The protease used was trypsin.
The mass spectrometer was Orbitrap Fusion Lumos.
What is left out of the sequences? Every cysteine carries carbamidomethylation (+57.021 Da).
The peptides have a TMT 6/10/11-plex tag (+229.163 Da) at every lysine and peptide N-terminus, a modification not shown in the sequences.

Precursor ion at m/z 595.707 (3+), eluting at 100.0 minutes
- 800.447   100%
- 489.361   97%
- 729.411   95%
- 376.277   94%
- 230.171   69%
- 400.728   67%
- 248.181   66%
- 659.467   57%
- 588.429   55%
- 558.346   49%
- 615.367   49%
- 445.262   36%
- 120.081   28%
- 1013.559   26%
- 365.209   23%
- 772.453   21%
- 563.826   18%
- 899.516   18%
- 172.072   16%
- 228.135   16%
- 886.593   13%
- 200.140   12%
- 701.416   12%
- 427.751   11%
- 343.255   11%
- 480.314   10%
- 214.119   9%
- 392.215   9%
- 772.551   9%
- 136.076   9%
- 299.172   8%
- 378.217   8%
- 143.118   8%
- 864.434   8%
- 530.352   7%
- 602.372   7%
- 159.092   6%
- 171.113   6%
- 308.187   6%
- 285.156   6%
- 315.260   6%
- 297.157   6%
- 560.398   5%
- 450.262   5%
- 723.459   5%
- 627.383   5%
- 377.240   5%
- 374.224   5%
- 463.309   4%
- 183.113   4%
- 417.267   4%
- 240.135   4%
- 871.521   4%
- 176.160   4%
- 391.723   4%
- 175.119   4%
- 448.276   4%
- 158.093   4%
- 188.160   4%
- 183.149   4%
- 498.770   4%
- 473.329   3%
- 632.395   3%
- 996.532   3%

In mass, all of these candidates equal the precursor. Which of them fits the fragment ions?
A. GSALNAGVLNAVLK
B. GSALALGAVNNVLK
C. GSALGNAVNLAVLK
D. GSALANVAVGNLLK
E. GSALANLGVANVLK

The answer is C, GSALGNAVNLAVLK.

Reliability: 99%
Ion assignments: 800.447 (b7), 489.361 (y2), 729.411 (b6), 376.277 (y1), 230.171 (tag ion), 659.467 (y4), 588.429 (y3), 558.346 (b4), 615.367 (b5), 445.262 (b3), 1013.559 (b9), 772.453 (a7), 899.516 (b8), 172.072 (int GN), 228.135 (int NL), 886.593 (y6), 200.140 (int NL-28), 701.416 (a6), 214.119 (int VN), 772.551 (y5), 299.172 (int NLA), 143.118 (int LG-28), 530.352 (a4), 171.113 (int LG), 285.156 (int LGN), 374.224 (b2), 417.267 (a3), 871.521 (a8), 996.532 (b9-17)
Looks chimeric with: TVTAM[Oxidation]DVVYALK (3+), giving 560.398 (y3), 602.372 (b4), 723.459 (y4), 864.434 (b6)